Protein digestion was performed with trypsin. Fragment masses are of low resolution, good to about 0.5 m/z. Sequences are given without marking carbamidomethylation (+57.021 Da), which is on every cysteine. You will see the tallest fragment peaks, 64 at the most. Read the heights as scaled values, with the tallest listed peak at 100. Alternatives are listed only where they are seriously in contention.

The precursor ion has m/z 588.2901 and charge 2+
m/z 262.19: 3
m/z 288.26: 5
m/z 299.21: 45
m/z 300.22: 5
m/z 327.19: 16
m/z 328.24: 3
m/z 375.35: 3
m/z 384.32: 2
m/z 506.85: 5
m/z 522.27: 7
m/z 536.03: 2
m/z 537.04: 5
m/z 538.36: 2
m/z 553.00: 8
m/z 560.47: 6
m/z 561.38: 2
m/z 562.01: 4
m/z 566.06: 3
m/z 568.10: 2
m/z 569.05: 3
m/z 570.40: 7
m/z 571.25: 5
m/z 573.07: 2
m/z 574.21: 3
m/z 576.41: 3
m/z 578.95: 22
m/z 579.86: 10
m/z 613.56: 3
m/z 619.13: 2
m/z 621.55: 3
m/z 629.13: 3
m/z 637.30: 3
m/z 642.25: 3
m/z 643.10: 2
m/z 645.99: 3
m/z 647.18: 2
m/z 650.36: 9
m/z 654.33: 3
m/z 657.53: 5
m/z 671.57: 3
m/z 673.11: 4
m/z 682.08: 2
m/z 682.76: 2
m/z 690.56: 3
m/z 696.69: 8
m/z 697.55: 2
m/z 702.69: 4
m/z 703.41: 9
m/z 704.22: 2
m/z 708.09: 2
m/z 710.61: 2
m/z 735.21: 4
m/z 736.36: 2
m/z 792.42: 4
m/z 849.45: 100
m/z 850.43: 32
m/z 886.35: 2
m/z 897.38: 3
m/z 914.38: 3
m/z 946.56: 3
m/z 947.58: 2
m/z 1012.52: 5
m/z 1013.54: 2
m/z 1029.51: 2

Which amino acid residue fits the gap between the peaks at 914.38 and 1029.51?
The gap comes to 115.13. The residue that fits is aspartate (D), residue mass 115.03.

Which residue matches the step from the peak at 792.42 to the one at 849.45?
The peaks are 57.03 apart, matching glycine (G) with residue mass 57.02.

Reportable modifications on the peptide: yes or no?
None.

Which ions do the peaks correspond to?
262.19 → y2
375.35 → y3
522.27 → y4
792.42 → y7
849.45 → y8
327.19 → b2
654.33 → b6
914.38 → b8
1029.51 → b9
637.30 → b6-NH3
897.38 → b8-NH3
299.21 → a2
578.95 → parent-H2O++
850.43 → y8 isotope

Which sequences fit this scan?
YYGGNVFIDK [near certain]

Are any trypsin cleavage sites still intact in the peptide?
No.

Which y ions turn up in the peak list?
y2, y3, y4, y7 and y8.

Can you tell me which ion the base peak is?
m/z 849.45 represents y8, namely the last 8 residues (GGNVFIDK), charge 1+.